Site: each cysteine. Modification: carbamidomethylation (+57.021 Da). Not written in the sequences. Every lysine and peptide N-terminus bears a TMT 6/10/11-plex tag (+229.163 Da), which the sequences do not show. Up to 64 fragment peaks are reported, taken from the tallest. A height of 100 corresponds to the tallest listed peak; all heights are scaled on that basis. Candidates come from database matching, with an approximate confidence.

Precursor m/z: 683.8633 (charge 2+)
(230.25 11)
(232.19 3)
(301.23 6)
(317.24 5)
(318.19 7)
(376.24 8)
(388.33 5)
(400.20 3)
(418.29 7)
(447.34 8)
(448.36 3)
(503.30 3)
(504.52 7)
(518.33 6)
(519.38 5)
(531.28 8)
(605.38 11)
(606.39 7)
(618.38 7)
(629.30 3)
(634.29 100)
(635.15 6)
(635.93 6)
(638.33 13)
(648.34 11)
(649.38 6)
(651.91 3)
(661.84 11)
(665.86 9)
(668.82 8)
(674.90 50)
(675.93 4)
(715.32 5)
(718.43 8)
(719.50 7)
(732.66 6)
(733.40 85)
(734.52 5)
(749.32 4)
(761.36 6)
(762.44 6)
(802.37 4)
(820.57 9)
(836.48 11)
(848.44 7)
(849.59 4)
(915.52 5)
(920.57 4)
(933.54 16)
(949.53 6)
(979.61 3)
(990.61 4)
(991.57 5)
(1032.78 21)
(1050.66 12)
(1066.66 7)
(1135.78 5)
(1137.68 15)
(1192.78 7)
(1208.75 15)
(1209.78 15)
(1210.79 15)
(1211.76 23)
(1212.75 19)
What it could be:
1. STLSDSLVCR, 99%
Elemental formula: C53[13C]4H100N15[15N]O20S | Calculated monoisotopic mass: 1365.7125 Da | Protein match: Elongation factor 2 (PAPYR_8680, A0ABQ8UCI6) | Residues: 102-111 | Protein's organism: Paratrimastix pyriformis
Interpreted peaks:
400.20 b2-H2O
418.29 b2
503.30 a3
531.28 b3
618.38 b4
634.29 y5
635.15 y5 isotope
674.90 p-H2O^2+
715.32 b5-H2O
733.40 b5
734.52 b5 isotope
749.32 y6
802.37 b6-H2O
820.57 b6
836.48 y7
915.52 b7-H2O
933.54 b7
949.53 y8
1032.78 b8
1050.66 y9
1192.78 b9

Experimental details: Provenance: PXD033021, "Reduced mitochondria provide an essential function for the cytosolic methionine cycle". Taxonomy: Paratrimastix pyriformis. Experimental condition: material: cells; tmt channels: differential centrifugation subcellular fractions (LOPIT). Proteolysis was carried out with trypsin. Spectra from Orbitrap Fusion, fragmentation method CID. Fragment tolerance: 0.5 m/z.